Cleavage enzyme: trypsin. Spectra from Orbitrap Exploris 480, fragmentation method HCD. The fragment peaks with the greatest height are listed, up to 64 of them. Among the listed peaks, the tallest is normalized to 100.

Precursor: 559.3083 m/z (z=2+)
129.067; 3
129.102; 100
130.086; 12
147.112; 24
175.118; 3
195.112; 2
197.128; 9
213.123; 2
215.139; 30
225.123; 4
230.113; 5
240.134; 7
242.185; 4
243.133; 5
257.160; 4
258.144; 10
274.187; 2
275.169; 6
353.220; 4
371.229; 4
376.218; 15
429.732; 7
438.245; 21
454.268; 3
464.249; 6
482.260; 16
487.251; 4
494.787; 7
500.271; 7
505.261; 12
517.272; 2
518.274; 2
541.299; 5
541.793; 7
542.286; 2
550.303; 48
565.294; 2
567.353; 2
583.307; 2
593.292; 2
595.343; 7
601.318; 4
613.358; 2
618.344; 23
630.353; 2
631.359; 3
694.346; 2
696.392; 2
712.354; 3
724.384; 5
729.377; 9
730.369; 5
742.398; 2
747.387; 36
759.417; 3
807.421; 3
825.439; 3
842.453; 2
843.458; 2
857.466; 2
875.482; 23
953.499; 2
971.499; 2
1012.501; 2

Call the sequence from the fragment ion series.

The neutral mass is 1116.602 Da for the 2+ precursor at m/z 559.3083.

y series, C-terminal residue first, counted from water plus a proton (19.018):
y1 147.112: +128.094 = K
y2 275.169: +128.057 = Q
y3 376.218: +101.049 = T
y4 505.261: +129.043 = E
y5 618.344: +113.083 = L/I
y6 747.387: +129.043 = E
y7 875.482: +128.095 = K
Remaining mass between the last y ion and MH+: 242.13 = maybe E + L/I, or K + N; order not shown

The b series goes from the N-terminus, and its starting value is a proton (1.007):
b2 243.133: +242.126 = maybe E + L/I, or K + N; order not shown
b3 371.229: +128.096 = K
b4 500.271: +129.042 = E
b5 613.358: +113.087 = L/I
b6 742.398: +129.040 = E
b8 971.499: +229.101 = maybe Q + T; order not shown
From the last b ion to the whole peptide (MH+ - H2O): 128.10 = K

Combined: {242.126}KELETQK. These steps give only the mass of each gap. I and L are not distinguished.

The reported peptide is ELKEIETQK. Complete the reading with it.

242.126: EL, 242.127 by calculation
The whole peptide comes to 1116.603 Da, against 1116.602 measured.

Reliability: near certain, 99%
Marked peaks: 129.102 y1-H2O, 550.303 p-H2O^2, 747.387 y6, 215.139 a2, 147.112 y1, 618.344 y5, 875.482 y7, 438.245 y7^2, 482.260 b4-H2O, 376.218 y3, 505.261 y4, 130.086 y1-NH3, 258.144 y2-NH3, 729.377 y6-H2O, 500.271 b4, 429.732 y7-NH3^2, 595.343 b5-H2O, 494.787 y8^2, 275.169 y2, 243.133 b2, 724.384 b6-H2O, 230.113 int. TQ, 487.251 y4-H2O, 257.160 y2-H2O, 225.123 b2-H2O, 353.220 b3-H2O, 242.185 int. LK, 601.318 y5-NH3, 371.229 b3, 825.439 b7-H2O, 613.358 b5, 742.398 b6, 953.499 b8-H2O, 857.466 y7-H2O, 971.499 b8